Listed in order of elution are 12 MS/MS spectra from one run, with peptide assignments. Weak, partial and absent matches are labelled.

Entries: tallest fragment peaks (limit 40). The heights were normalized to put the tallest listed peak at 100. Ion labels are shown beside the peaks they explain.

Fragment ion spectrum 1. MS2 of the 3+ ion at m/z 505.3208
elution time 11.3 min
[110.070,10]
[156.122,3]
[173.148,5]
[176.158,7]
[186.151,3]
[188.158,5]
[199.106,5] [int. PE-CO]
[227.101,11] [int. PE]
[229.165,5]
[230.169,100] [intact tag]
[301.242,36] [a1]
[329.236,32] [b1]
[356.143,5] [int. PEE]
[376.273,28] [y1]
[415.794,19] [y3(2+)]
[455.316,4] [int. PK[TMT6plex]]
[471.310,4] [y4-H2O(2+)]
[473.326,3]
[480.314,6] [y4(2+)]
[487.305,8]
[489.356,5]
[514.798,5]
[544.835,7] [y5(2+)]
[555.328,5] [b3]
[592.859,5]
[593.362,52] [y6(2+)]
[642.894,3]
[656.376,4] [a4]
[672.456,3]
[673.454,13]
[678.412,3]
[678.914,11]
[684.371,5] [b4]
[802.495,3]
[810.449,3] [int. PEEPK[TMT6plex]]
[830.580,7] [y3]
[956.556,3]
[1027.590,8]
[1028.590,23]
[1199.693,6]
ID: [TMT6plex]-VPEEPK[TMT6plex]K[TMT6plex]
Posterior probability: 0.98

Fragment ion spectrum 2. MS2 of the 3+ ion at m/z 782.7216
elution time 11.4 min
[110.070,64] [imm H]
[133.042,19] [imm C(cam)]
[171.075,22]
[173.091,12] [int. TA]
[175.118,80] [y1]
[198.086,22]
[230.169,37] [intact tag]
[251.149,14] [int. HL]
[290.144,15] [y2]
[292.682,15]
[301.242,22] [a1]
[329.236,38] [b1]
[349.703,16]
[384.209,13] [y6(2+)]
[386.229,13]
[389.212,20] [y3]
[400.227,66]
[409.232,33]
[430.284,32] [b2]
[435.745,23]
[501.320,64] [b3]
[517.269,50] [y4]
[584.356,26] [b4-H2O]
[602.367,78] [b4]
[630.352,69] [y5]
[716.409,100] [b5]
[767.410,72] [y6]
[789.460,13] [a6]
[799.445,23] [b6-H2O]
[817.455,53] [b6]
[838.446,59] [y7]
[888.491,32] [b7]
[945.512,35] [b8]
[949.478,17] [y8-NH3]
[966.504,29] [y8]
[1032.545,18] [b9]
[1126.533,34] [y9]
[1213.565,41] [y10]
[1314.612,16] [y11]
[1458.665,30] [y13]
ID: [TMT6plex]-VTATNTAGSTSC[Carbamidomethyl]QAHLQVDR
Posterior probability: 0.99

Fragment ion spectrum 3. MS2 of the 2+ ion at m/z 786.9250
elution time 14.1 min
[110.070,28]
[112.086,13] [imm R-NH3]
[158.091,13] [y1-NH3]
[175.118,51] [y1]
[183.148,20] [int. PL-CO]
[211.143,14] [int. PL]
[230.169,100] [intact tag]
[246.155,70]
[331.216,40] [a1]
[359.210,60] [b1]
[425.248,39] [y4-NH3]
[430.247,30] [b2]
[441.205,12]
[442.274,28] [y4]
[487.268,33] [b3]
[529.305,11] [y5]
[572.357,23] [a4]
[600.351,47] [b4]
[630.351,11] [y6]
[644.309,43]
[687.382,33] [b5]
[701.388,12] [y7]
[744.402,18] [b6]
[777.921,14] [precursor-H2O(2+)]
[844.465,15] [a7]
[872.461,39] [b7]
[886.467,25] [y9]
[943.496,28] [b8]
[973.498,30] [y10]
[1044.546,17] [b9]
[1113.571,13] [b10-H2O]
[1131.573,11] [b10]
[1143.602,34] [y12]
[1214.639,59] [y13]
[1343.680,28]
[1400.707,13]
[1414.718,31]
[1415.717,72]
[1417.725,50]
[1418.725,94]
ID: [TMT6plex]-EAGLSGQATSPLGR
Posterior probability: 0.99

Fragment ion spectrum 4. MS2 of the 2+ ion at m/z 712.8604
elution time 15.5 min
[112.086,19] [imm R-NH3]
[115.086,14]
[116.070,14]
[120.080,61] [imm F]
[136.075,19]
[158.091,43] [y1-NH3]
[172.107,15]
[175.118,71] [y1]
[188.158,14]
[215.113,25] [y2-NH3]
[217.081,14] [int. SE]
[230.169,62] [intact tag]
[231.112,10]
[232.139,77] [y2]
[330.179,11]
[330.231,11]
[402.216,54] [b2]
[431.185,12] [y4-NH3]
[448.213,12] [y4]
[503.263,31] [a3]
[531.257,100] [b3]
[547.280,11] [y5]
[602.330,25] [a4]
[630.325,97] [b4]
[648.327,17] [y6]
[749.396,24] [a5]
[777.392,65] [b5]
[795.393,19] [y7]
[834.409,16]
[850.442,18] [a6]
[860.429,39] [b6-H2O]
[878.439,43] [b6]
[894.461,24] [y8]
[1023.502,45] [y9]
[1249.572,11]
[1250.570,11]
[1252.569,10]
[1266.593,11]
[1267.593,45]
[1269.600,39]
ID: [TMT6plex]-GDEVFTVSEGR
Posterior probability: 0.99

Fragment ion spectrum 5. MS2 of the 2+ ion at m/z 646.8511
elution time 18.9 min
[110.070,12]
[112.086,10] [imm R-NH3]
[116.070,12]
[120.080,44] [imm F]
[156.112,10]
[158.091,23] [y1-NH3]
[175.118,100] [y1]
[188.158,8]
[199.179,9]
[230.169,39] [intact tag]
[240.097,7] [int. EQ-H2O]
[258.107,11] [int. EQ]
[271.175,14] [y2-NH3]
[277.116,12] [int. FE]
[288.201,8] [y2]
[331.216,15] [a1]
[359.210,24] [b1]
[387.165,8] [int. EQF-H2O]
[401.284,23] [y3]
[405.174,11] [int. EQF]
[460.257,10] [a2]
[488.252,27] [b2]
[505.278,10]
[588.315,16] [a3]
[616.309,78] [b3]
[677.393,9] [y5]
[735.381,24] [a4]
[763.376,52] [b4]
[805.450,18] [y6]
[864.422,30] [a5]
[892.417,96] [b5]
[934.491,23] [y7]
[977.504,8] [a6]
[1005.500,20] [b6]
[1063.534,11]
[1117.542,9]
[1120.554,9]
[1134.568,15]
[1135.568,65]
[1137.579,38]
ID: [TMT6plex]-EEQFELLR
Posterior probability: 0.99

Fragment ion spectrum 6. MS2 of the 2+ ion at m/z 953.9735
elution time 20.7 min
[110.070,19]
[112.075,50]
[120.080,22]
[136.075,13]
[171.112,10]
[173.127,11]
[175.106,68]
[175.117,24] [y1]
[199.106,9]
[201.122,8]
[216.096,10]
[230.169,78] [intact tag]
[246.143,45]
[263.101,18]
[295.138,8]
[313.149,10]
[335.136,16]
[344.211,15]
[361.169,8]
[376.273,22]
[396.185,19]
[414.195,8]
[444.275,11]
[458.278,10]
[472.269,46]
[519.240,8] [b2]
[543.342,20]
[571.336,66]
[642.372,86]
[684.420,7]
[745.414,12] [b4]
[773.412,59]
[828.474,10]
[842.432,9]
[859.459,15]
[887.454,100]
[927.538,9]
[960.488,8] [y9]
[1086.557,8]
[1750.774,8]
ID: [TMT6plex]-C[Carbamidomethyl]ELLSDGSLAIC[Carbamidomethyl]SPR
Posterior probability: 0.90

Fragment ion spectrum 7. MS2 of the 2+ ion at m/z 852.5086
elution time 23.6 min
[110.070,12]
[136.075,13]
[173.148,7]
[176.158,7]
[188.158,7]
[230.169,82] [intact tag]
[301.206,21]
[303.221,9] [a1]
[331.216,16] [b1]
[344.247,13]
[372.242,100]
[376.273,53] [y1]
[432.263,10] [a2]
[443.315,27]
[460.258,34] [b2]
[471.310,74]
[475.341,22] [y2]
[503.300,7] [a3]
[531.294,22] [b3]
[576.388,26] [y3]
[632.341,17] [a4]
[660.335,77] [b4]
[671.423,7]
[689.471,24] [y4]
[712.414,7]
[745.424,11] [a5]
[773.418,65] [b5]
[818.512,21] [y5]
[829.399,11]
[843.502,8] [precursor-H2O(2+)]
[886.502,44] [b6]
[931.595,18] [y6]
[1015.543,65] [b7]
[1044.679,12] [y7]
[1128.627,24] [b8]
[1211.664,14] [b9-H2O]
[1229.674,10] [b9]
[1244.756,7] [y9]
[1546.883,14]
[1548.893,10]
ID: [TMT6plex]-TEAELLELTVK[TMT6plex]
Posterior probability: 0.99

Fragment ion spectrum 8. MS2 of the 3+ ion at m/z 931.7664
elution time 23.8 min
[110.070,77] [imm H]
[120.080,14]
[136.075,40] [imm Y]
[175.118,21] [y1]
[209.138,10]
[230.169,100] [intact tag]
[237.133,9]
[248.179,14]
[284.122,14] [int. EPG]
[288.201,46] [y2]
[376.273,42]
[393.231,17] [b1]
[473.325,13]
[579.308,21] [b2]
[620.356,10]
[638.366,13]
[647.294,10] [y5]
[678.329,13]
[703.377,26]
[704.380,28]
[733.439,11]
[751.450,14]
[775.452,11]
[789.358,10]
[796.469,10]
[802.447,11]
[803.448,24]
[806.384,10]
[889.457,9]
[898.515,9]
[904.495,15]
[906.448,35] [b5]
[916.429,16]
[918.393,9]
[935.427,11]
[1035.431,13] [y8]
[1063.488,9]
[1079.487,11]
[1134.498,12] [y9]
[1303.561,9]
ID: [TMT6plex]-YWPTEPGEYAVHVIC[Carbamidomethyl]DDEDIR
Posterior probability: 0.90

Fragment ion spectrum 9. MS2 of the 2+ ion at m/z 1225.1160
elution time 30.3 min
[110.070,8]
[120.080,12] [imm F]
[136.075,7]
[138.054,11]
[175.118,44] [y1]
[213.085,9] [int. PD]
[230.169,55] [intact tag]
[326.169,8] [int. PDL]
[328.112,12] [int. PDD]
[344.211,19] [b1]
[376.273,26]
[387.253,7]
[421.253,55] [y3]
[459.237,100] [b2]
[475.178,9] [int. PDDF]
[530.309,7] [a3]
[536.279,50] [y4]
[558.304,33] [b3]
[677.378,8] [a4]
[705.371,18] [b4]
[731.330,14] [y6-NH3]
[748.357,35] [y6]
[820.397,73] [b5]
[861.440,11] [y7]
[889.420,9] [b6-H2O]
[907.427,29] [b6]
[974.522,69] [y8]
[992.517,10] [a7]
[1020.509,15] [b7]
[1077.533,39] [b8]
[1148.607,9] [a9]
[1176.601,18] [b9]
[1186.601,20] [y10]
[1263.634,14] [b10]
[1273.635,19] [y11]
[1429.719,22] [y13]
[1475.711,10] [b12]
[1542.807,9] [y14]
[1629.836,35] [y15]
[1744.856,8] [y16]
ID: [TMT6plex]-NDVFDSLGVSPDLLPDDFVR
Posterior probability: 0.99

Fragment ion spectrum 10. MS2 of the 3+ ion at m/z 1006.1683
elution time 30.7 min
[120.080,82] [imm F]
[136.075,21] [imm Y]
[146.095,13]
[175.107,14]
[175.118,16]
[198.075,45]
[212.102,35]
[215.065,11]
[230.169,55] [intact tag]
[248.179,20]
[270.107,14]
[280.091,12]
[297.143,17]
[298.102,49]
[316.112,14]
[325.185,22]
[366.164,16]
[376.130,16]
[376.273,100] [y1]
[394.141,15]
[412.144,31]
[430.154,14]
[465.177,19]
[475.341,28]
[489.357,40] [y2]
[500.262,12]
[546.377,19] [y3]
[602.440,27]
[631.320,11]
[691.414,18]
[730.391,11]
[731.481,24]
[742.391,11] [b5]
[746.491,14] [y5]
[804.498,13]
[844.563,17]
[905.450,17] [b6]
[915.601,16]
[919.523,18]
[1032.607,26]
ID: [TMT6plex]-ANEPTYFTVDC[Carbamidomethyl]SEAGQGDVSIGIK[TMT6plex]
Posterior probability: 0.90

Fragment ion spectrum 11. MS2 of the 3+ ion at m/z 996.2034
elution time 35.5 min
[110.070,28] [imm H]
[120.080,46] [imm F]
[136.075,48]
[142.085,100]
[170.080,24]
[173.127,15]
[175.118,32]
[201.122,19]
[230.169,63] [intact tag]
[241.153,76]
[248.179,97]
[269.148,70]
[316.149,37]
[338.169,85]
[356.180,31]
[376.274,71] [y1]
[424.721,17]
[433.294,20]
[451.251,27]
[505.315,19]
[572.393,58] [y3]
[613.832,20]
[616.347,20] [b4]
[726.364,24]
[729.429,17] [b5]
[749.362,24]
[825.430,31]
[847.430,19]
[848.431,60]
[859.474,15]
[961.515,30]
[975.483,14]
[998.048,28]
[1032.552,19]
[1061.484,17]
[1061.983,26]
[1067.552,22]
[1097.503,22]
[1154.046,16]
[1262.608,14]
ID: [TMT6plex]-DVTALENATVAFEVSVSHDTVPVK[TMT6plex]
Posterior probability: 0.60

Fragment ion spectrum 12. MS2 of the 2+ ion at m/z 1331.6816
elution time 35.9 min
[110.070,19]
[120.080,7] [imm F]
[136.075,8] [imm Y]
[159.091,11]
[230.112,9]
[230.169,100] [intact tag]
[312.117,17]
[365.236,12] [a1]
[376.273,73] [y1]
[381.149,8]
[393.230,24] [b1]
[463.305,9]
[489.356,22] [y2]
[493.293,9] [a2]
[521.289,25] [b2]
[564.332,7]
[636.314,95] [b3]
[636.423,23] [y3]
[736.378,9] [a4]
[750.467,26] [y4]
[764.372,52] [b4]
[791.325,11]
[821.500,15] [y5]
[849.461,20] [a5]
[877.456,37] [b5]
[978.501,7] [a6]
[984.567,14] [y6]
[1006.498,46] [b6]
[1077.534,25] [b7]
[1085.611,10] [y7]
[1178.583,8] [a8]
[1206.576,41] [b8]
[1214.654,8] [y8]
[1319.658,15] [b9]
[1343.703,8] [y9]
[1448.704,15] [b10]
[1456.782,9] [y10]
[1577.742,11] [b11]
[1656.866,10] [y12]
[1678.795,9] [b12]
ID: [TMT6plex]-YQDQLEAEIEETYANFIK[TMT6plex]
Posterior probability: 0.99

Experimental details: They suggest casein labelled with tandem mass tags (TMT) and measured in four runs, possibly as a method or standard test. Cleavage enzyme: trypsin. Fragmentation technique: HCD.